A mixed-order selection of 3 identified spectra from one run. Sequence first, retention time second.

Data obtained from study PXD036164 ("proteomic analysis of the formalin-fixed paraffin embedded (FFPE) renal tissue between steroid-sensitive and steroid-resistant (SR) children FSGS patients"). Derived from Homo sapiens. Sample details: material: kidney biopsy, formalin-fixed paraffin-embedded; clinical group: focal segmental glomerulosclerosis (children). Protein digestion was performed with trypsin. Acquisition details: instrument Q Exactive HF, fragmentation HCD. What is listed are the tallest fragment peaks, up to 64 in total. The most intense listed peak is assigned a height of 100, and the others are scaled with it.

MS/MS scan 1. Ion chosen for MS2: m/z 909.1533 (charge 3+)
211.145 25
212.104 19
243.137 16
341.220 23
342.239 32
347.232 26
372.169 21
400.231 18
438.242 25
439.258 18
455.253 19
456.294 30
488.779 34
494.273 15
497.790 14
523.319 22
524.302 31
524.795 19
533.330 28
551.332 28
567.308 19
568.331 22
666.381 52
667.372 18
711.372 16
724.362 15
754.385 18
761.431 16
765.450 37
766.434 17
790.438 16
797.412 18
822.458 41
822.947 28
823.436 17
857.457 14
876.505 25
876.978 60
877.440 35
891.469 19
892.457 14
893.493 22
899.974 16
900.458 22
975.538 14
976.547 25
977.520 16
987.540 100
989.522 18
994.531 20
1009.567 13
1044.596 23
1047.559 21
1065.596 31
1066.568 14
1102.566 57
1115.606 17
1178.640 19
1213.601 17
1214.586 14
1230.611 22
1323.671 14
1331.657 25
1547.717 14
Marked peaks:
347.232 → y3
533.330 → y5
761.431 → y7
987.540 → y9
494.273 → y9^2
1102.566 → y10
1230.611 → y11
1331.657 → y12
1547.717 → y14
211.145 → b2
439.258 → b4
567.308 → b5
666.381 → b6
765.450 → b7
893.493 → b8
1065.596 → b10
1213.601 → y11-NH3
976.547 → b9-H2O
977.520 → b9-NH3
Candidate peptides:
#1 PLIDQVVQTALSETQDPEEVSVTVK [99%]
tR = 70.3 min

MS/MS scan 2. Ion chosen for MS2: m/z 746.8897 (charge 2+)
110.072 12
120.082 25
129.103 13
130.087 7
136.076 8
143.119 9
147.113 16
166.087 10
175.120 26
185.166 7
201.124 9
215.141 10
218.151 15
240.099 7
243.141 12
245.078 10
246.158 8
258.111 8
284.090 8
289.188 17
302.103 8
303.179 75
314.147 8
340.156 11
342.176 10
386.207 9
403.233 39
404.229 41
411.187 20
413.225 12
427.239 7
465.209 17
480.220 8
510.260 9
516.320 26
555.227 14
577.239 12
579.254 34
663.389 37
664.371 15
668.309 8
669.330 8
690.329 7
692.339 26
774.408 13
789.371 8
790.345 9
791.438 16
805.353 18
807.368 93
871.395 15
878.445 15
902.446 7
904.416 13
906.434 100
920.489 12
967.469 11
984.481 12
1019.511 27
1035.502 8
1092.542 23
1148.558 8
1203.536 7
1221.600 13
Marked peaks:
175.120 → y1
246.158 → y2
303.179 → y3
404.229 → y4
555.227 → y5
668.309 → y6
967.469 → y8
342.176 → b3
413.225 → b4
Candidate peptides:
#1 VNQAIWLLC[Trioxidation]TGAR [90%]
tR = 55.8 min

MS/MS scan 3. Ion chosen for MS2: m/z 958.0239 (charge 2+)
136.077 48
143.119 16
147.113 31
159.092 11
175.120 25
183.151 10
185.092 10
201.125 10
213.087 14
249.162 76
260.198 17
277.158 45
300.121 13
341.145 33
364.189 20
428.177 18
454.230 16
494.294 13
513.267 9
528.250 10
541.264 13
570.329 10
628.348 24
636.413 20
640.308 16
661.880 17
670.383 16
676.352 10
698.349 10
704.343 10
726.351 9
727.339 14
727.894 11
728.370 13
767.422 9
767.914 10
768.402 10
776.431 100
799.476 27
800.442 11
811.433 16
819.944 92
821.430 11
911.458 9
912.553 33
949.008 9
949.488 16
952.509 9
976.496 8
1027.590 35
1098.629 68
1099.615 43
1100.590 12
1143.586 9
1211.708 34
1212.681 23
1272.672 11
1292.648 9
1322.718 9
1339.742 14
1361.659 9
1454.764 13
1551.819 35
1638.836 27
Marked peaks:
147.113 → y1
260.198 → y2
494.294 → y4
636.413 → y5
799.476 → y6
912.553 → y7
1027.590 → y8
1098.629 → y9
1211.708 → y10
1339.742 → y11
670.383 → y11^2
1454.764 → y12
727.894 → y12^2
1551.819 → y13
776.431 → y13^2
819.944 → y14^2
277.158 → b2
364.189 → b3
1322.718 → y11-NH3
661.880 → y11-NH3^2
767.422 → y13-H2O^2
767.914 → y13-NH3^2
811.433 → y14-NH3^2
1638.836 → b14-NH3
249.162 → a2
949.008 → prec-H2O^2
949.488 → prec-NH3^2
185.092 → int(SP)
201.125 → int(IS)
213.087 → int(PD)
300.121 → int(SPD)
341.145 → int(PDQ)
428.177 → int(SPDQ)
454.230 → int(PDQL)
136.077 → imm(Y)
Candidate peptides:
#1 YISPDQLADLYK[Methyl]SFIK [90%]
tR = 69.7 min